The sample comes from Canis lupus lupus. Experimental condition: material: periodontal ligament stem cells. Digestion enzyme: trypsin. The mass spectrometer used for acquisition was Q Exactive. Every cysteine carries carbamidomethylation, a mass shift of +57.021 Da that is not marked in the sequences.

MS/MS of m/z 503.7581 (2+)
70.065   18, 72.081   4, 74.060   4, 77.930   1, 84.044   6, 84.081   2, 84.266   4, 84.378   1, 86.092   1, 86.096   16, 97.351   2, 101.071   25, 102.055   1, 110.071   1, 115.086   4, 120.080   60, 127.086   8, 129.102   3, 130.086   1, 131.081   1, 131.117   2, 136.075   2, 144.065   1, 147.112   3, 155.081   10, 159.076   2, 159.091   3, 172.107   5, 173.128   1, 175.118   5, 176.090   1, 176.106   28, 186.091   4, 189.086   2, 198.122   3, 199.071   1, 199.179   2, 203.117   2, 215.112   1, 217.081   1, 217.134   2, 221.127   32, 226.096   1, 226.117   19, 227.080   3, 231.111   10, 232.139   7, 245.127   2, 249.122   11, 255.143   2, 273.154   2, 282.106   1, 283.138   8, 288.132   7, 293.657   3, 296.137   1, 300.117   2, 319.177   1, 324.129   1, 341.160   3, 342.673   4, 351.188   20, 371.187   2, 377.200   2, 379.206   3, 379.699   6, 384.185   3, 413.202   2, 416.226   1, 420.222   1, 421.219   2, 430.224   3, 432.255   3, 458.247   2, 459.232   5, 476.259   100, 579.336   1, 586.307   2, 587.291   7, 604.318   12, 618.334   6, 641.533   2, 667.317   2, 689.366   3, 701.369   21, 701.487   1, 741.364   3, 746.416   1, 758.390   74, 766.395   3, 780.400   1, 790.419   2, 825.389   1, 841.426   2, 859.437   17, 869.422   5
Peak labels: 175.118 [y1 +R], 232.139 [y2 +G], 379.206 [y3 +F], 476.259 [y4 +P], 604.318 [y5 +Q], 701.369 [y6 +P], 351.188 [y6(2+)], 758.390 [y7 +G], 379.699 [y7(2+)], 859.437 [y8 +T], 430.224 [y8(2+)], 249.122 [b2 +FT], 215.112 [y2-NH3], 458.247 [y4-H2O], 459.232 [y4-NH3], 587.291 [y5-NH3], 342.673 [y6-NH3(2+)], 741.364 [y7-NH3], 371.187 [y7-NH3(2+)], 841.426 [y8-H2O], 421.219 [y8-H2O(2+)], 231.111 [b2-H2O], 288.132 [b3-H2O], 221.127 [a2], 127.086 [internal GP-CO], 131.081 [internal TG-CO], 155.081 [internal GP], 159.076 [internal TG], 198.122 [internal PQ-CO], 217.134 [internal PF-CO], 226.117 [internal PQ], 245.127 [internal PF], 283.138 [internal GPQ], 384.185 [internal TGPQ], 70.065 [immonium P], 74.060 [immonium T], 84.044 [immonium Q-NH3], 101.071 [immonium Q], 120.080 [immonium F]
Leading candidate: FTGPQPFGR, probability 0.99
PTMs: none; Molecular formula: C47H67N13O12; Share of listed intensity explained: 77%; Bond coverage: 8 of 8; Measured neutral mass: 1005.502 Da